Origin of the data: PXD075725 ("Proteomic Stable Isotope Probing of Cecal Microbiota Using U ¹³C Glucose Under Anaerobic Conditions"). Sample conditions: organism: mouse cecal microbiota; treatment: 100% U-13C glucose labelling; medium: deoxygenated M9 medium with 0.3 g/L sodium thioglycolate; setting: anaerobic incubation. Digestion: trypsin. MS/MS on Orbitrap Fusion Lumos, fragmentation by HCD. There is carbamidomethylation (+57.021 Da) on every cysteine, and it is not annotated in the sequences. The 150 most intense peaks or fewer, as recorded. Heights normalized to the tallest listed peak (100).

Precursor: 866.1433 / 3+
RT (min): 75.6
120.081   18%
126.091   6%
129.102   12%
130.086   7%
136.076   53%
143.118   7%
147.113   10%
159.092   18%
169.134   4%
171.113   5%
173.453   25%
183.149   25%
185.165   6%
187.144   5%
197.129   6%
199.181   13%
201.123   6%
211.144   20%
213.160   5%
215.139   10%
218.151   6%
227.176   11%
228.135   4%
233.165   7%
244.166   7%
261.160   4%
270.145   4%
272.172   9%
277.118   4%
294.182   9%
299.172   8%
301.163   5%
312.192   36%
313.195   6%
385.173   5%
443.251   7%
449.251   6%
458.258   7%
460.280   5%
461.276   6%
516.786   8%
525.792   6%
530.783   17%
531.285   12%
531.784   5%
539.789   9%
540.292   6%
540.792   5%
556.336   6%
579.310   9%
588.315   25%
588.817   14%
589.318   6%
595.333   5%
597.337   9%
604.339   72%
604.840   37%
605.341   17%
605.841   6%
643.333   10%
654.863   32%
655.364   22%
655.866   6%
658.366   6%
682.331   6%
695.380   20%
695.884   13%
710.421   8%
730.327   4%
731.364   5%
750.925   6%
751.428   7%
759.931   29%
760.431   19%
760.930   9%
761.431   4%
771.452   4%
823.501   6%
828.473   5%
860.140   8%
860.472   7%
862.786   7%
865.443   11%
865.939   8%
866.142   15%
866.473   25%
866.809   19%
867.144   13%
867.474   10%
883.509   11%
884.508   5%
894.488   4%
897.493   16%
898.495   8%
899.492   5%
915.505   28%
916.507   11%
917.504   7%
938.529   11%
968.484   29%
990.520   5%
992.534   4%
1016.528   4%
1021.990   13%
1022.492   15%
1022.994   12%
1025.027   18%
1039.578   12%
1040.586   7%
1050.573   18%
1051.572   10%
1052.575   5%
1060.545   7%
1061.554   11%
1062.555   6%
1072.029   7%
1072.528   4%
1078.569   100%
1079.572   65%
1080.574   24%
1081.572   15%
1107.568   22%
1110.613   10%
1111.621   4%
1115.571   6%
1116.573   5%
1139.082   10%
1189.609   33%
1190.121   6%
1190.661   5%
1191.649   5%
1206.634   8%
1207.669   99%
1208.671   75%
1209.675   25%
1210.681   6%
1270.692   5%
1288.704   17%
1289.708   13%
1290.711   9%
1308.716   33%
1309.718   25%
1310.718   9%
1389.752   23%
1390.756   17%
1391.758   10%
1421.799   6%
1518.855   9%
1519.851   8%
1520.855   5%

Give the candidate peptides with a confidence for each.
1. SGRPLFLGSYPITPATDILHELAK 0.99

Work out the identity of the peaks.
mz,ion
120.08,Imm-F
129.10,y1-18
130.09,y1-17
136.08,Imm-Y
143.12,int(LG-28)
147.11,y1
171.11,int(LG)
183.15,int(PL-28)
187.14,int(IT-28)
197.13,int(IT-18)
199.18,int(IL-28)
201.12,y2-17
211.14,int(PL)
215.14,int(IT)
218.15,y2
227.18,int(IL)
233.17,int(LF-28)
261.16,int(LF)
270.15,int(TPA)
294.18,int(PIT-18)
299.17,y5^2
301.16,b3
312.19,int(PIT)
313.20,int(PIT) 13C
385.17,int(PATD)
443.25,y4-17
449.25,b9-18^2
458.26,b9^2
460.28,y4
530.78,b10-18^2
531.29,b10-18^2 13C
531.78,b10-18^2 13C2
539.79,b10^2
540.29,b10^2 13C
540.79,b10^2 13C2
579.31,b11-18^2
588.32,b11^2
588.82,b11^2 13C
589.32,b11^2 13C2
595.33,y11-18^2
597.34,y5
604.34,y11^2
604.84,y11^2 13C
605.34,y11^2 13C2
605.84,y11^2 13C3
654.86,y12^2
655.36,y12^2 13C
655.87,y12^2 13C2
658.37,b6
695.38,b13^2
695.88,b13^2 13C
710.42,y6
750.93,y14-18^2
751.43,y14-18^2 13C
759.93,y14^2
760.43,y14^2 13C
760.93,y14^2 13C2
761.43,y14^2 13C3
771.45,b7
823.50,y7
828.47,b8
860.14,precursor-18^3
860.47,precursor-18^3 13C
866.14,precursor^3
866.47,precursor^3 13C
866.81,precursor^3 13C2
867.14,precursor^3 13C3
897.49,b9-18
898.50,b9-18 13C
899.49,b9-18 13C2
915.51,b9
916.51,b9 13C
917.50,b9 13C2
938.53,y8
1039.58,y9
1040.59,y9 13C
1050.57,a10
1051.57,a10 13C
1052.58,a10 13C2
1078.57,b10
1079.57,b10 13C
1080.57,b10 13C2
1081.57,b10 13C3
1110.61,y10
1111.62,y10 13C
1207.67,y11
1208.67,y11 13C
1209.68,y11 13C2
1210.68,y11 13C3
1270.69,b12-18
1288.70,b12
1289.71,b12 13C
1290.71,b12 13C2
1308.72,y12
1309.72,y12 13C
1310.72,y12 13C2
1389.75,b13
1390.76,b13 13C
1391.76,b13 13C2
1421.80,y13
1518.86,y14
1519.85,y14 13C
1520.86,y14 13C2

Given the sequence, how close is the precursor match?
We calculate m/z 866.1426, so the error is +0.8 ppm.

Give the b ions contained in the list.
b3, b6, b7, b8, b9, b10, b11, b12 and b13.

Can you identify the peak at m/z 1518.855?
The ion y14 gives the peak at m/z 1518.855; it corresponds to the last 14 residues (PITPATDILHELAK), charge 1+.

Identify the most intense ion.
m/z 1078.569 = b10; the first 10 residues (SGRPLFLGSY), charge 1+.